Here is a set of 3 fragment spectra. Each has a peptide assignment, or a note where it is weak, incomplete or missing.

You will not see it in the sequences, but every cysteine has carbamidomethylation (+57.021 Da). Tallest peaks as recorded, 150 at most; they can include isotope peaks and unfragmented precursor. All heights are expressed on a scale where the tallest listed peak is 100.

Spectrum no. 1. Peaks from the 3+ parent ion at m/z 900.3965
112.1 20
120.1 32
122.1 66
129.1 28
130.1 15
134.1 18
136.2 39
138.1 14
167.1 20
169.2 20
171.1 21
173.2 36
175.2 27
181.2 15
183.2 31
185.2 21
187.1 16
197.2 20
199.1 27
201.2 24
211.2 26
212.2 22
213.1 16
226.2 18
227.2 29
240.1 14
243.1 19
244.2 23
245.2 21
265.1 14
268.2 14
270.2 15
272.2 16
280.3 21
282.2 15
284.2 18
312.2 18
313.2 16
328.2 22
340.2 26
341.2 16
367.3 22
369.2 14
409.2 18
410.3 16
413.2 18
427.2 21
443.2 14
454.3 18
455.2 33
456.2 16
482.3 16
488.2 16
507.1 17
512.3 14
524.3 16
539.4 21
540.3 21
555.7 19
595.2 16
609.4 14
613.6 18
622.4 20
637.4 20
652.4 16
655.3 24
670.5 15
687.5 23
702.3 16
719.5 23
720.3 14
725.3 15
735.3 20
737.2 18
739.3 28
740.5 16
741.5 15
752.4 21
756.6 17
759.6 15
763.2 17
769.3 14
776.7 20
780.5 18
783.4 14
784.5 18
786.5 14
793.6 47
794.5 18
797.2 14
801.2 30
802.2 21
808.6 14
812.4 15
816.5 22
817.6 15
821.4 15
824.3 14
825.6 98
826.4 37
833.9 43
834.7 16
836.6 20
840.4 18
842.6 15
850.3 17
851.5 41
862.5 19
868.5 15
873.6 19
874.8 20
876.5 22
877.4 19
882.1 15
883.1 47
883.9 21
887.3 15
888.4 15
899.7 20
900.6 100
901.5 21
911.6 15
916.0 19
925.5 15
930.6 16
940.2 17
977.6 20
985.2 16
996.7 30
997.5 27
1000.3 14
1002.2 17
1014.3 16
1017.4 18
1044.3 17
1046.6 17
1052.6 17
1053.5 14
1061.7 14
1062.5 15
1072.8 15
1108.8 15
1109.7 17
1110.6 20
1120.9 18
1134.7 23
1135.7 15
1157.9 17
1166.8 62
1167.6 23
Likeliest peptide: SLPS(+79.97)LEDIDPDVLDSM(+15.99)HSLGCFR (likely); else S(+79.97)LPSLEDIDPDVLDSM(+15.99)HSLGCFR (unlikely)
Ions assigned under the best match:
* 825.6 = y14^2
* 883.1 = y15^2
* 833.9 = y21^3
* 173.2 = a2
* 120.1 = immonium F
* 183.2 = b2-H2O
* 996.7 = y17^2
* 739.3 = y6
* 175.2 = y1
* 201.2 = b2
* 719.5 = y12^2
* 876.5 = y7
* 539.4 = y4
* 1110.6 = y9
* 740.5 = y6 13C
* 652.4 = y5
* 482.3 = y3
* 609.4 = b6-H3PO4
* 1061.7 = y18^2

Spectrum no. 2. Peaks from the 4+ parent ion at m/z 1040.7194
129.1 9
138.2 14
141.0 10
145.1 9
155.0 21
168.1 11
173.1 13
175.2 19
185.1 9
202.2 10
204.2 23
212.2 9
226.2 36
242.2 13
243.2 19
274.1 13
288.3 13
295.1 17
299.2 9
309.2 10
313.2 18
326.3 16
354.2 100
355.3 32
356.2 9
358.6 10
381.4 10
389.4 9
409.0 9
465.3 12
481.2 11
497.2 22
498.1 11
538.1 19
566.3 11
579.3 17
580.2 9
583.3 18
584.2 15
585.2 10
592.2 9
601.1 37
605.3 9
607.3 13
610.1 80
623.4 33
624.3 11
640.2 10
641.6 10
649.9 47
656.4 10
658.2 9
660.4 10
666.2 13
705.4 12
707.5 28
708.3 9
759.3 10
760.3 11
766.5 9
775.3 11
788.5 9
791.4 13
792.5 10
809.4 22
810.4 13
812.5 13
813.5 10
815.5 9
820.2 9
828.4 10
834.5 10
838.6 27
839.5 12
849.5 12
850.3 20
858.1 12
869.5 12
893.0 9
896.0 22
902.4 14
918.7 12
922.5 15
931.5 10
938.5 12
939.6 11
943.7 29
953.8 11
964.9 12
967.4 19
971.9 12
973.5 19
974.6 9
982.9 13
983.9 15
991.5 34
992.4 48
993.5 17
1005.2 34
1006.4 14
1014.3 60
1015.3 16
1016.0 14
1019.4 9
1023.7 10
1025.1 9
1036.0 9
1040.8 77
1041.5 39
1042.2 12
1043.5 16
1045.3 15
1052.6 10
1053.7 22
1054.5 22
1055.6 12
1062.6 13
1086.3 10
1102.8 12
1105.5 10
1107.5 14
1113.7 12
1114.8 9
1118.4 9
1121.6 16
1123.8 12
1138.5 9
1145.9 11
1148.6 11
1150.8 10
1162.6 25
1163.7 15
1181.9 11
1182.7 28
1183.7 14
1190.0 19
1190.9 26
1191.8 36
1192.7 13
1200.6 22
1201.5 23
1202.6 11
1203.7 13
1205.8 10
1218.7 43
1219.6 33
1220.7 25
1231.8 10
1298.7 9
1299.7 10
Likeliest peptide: no reliable match

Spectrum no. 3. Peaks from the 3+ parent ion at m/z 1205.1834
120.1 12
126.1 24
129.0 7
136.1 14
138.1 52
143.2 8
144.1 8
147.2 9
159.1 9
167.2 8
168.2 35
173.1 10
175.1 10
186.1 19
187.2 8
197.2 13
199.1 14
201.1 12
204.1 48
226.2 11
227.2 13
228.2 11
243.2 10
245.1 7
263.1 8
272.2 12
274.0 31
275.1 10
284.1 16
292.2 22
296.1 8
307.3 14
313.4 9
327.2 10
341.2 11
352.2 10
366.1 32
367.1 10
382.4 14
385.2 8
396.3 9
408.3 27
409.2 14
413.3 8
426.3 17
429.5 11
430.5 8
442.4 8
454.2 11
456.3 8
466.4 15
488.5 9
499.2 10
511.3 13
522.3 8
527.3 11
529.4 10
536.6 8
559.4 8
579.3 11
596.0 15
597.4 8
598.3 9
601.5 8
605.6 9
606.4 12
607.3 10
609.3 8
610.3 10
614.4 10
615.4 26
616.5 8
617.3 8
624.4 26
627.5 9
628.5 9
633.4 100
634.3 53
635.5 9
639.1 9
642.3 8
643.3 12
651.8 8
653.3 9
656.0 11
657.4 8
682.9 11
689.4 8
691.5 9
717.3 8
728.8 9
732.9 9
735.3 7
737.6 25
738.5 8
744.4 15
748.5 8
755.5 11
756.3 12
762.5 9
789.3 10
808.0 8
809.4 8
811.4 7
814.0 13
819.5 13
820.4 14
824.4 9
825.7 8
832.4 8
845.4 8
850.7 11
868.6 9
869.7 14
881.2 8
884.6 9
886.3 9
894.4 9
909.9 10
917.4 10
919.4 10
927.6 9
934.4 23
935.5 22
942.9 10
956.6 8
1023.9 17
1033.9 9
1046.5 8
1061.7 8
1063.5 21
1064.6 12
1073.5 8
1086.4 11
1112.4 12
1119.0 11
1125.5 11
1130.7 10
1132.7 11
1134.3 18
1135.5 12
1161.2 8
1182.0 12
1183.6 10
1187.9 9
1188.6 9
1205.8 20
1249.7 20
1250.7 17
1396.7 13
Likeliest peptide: GLLGTSLLLDTVES(+79.97)ESDDEYFDAEDGEPQTCK (possible); else GLLGTSLLLDTVESES(+79.97)DDEYFDAEDGEPQTCK (unlikely); else GLLGTSLLLDT(+79.97)VESESDDEYFDAEDGEPQTCK (unlikely); else GLLGTSLLLDTVESESDDEY(+79.97)FDAEDGEPQTCK (unlikely)
Ions assigned under the best match:
* 633.4 = y5
* 634.3 = y5 13C
* 408.3 = y3
* 624.4 = b7-H2O
* 934.4 = y8
* 1063.5 = y9
* 1249.7 = y11
* 1134.3 = b21-H3PO4^2
* 1250.7 = y11 13C
* 744.4 = y6-H2O
* 136.1 = immonium Y
* 307.3 = y2
* 819.5 = y7
* 1396.7 = y12
* 511.3 = b6-H2O
* 120.1 = immonium F
* 1064.6 = y9 13C
* 341.2 = b4
* 755.5 = b8
* 529.4 = b6
* 917.4 = y8-NH3
* 147.2 = y1
* 762.5 = y6
* 868.6 = b9
* 442.4 = b5
* 143.2 = a2
* 1046.5 = y9-NH3

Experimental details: Source species: Homo sapiens. The instrument in this experiment was Orbitrap Fusion Lumos. Fragments were measured at unit resolution, so match them within 0.5 m/z.